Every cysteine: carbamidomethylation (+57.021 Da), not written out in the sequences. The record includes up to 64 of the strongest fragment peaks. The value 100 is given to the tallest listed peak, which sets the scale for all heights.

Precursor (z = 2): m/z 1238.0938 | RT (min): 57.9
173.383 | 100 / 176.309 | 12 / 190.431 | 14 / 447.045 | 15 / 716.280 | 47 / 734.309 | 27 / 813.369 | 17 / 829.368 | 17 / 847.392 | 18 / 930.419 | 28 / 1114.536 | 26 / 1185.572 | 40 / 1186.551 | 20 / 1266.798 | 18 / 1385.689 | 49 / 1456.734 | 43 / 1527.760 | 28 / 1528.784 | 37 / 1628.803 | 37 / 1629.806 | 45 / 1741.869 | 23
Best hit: TGVEM(+15.99)EALTAASIAALTIYDMCK, good, 90%
Elemental formula: C105H175N25O37S3 | Calculated monoisotopic mass: 2474.1743 Da | Intensity explained: 61% | Backbone bonds with an ion: 10 of 22 | Organism: Ferrimicrobium acidiphilum | Precursor neutral mass: 2474.173 Da
What each peak is:
y5	716.280
y6 +I	829.368
y7 +T	930.419
y9 +AL	1114.536
y10 +A	1185.572
y12 +SI	1385.689
y13 +A	1456.734
y14 +A	1527.760
y15 +T	1628.803
b7	734.309
b8 +L	847.392
y15 isotope	1629.806

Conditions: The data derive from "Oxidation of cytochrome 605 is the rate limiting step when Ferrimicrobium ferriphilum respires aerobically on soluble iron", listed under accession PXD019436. The sample was prepared from Ferrimicrobium acidiphilum DSM 19497. Experimental condition: strain: DSM 19497; material: cells. Digestion of the proteins employed trypsin. Instrument = Orbitrap Fusion; fragmentation = HCD.